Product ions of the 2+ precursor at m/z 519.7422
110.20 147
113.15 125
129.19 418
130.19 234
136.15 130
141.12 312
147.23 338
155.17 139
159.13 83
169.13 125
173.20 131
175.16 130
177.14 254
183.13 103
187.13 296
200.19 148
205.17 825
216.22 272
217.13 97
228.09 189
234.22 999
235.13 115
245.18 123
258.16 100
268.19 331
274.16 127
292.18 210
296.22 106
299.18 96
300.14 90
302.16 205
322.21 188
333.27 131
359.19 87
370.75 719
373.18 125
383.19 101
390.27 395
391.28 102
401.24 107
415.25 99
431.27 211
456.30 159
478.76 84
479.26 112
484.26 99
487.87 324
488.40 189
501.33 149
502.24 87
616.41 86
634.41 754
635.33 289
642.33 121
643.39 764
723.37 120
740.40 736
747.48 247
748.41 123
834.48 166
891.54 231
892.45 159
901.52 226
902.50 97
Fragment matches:
147.23 y1 +K
234.22 y2 +S
333.27 y3 +V
390.27 y4 +G
634.41 y6 +DE
747.48 y7 +I
834.48 y8 +S
891.54 y9 +G
205.17 b2 +M[Oxidation]G
292.18 b3 +S
129.19 y1-H2O
216.22 y2-H2O
501.33 y5-H2O
616.41 y6-H2O
187.13 b2-H2O
274.16 b3-H2O
177.14 a2
391.28 y4 isotope
635.33 y6 isotope
748.41 y7 isotope
Suggested sequence: M[Oxidation]GSIDEGVSK
P(correct): 0.99
Chemical formula: C41H71N11O18S
Calculated mass: 1037.4699 Da
Precursor error: -0.1 ppm
Explained intensity: 44%
Bond coverage: 8 of 9
Species: Apis mellifera
Observed mass: 1037.470 Da

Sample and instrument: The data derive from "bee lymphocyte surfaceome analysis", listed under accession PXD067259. The origin of the sample is Apis mellifera. The sample: material: hemocytes; extract: cell-surface tryptic shaving peptides. Enzyme: trypsin. The instrument was Orbitrap Exploris 240, and the fragmentation method was HCD. Low-resolution MS/MS; allow 0.5 m/z on fragment masses.